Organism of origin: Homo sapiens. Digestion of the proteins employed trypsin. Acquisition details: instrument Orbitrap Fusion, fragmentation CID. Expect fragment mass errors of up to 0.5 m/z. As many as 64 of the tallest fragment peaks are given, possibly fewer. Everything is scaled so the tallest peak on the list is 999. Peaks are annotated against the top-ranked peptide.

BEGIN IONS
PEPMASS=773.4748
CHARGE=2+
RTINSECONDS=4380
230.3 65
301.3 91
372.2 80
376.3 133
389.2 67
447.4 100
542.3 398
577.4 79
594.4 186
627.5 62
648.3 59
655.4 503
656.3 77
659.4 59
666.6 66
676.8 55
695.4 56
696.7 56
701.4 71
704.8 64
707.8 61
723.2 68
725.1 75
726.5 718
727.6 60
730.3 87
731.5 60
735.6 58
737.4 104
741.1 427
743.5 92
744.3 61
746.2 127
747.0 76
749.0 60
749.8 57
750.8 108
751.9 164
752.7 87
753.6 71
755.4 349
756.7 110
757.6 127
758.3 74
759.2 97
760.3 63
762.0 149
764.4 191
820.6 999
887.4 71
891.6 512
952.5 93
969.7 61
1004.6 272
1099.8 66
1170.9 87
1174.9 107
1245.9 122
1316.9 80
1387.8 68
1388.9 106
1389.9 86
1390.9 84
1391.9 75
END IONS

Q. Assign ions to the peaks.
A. 301.3 = b(1), 372.2 = b(2), 376.3 = y(1), 447.4 = y(2), 542.3 = b(3), 577.4 = y(3)-NH3, 594.4 = y(3), 627.5 = a(4), 655.4 = b(4), 656.3 = b(4) isotope, 726.5 = b(5), 727.6 = b(5) isotope, 764.4 = precursor-H2O++, 820.6 = y(5), 891.6 = y(6), 952.5 = b(7), 1004.6 = y(7), 1174.9 = y(8), 1245.9 = y(9)

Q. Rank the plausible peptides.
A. (tmt)-AAK(ac)LAPEFAK(tmt) - 99%

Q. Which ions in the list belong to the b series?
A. b1, b2, b3, b4, b5 and b7.

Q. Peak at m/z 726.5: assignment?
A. m/z 726.5 corresponds to b(5), i.e. the first 5 residues (AAKLA), charge 1+.